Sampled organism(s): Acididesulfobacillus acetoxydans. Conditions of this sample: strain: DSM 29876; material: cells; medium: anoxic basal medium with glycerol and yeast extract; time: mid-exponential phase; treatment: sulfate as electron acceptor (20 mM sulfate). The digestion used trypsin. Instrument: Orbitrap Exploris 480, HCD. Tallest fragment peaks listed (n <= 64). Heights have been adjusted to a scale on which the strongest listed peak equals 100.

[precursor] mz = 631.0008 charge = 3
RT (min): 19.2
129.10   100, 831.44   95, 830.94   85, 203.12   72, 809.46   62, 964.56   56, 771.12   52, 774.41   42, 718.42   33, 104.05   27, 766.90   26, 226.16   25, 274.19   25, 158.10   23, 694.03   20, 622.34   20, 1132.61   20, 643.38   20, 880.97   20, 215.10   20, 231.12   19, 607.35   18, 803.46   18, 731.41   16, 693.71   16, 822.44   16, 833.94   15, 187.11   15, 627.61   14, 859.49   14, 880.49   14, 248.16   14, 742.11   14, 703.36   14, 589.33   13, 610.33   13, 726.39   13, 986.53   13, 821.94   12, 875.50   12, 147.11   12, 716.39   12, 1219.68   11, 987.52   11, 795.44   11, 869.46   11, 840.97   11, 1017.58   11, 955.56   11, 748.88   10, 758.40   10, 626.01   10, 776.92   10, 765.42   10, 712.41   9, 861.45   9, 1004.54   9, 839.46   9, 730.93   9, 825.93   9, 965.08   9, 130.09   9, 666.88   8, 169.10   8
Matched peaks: 147.11: y1, 716.39: y11++, 766.90: y12++, 830.94: y14++, 231.12: b2, 129.10: y1-H2O, 130.09: y1-NH3, 955.56: y7-H2O, 758.40: y12-NH3++, 821.94: y14-H2O++, 822.44: y14-NH3++, 203.12: a2, 104.05: imm(M), 831.44: y14++ isotope
Possible sequences: {"MVGATTLDEYRKHIEK": "probable, 90%"}
Theoretical neutral mass: 1889.9669 Da
Precursor mass error: +7.2 ppm
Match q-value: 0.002
Source protein: Chaperone protein ClpB (clpB, A0A8S0WGE1)
Position in protein: 312-327
Taxon: Acididesulfobacillus acetoxydans
Neutral mass: 1889.981 Da
Residues whose order the peaks leave open: M1-V2, G3-A4, T6-E15